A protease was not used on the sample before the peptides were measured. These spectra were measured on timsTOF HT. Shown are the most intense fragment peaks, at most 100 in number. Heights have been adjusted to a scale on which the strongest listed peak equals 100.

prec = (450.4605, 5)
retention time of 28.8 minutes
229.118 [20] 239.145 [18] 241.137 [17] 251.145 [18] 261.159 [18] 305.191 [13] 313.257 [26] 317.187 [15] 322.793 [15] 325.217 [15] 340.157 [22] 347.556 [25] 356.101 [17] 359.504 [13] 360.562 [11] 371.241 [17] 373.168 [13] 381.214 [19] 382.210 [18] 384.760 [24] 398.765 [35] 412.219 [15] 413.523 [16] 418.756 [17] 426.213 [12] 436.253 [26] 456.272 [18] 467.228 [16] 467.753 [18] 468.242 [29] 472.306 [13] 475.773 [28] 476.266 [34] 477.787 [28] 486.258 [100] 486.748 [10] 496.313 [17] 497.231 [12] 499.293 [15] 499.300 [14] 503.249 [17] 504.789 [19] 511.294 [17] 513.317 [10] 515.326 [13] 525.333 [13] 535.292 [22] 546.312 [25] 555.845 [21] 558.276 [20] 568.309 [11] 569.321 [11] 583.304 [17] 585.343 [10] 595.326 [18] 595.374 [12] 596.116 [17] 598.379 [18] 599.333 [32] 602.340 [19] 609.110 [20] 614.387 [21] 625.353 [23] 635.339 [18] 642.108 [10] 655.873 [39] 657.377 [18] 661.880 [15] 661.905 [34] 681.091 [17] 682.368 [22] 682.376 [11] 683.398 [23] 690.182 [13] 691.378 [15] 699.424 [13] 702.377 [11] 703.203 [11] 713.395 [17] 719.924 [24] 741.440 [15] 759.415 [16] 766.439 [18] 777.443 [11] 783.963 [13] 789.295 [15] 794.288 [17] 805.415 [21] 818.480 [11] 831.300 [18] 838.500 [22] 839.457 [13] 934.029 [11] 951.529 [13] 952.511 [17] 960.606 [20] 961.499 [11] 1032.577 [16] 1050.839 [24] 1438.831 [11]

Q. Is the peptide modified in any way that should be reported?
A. None.

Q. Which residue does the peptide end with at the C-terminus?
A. That is lysine (K).

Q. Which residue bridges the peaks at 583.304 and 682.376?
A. Spacing 99.072 -> valine (V), residue mass 99.068.

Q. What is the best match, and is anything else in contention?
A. KELDPVQKLFVDKIREYK
Reliability: high

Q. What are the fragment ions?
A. 595.326 is y4; 418.756 is y6^2+ +KI; 951.529 is y7 +D; 476.266 is y7^2+; 599.333 is y9^2+ +FV; 655.873 is y10^2+ +L; 1438.831 is y11 +K; 719.924 is y11^2+; 783.963 is y12^2+ +Q; 486.258 is b4; 583.304 is b5 +P; 682.376 is b6 +V; 691.378 is y5-NH3; 818.480 is y6-H2O; 467.753 is y7-NH3^2+; 1032.577 is y8-H2O; 468.242 is b4-H2O; 513.317 is internal DKIR

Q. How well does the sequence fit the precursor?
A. Error in ppm: +1.5 (calculated m/z 450.4598).

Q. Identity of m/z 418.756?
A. The peak at m/z 418.756 belongs to y6^2+, i.e. the last 6 residues (KIREYK), charge 2+.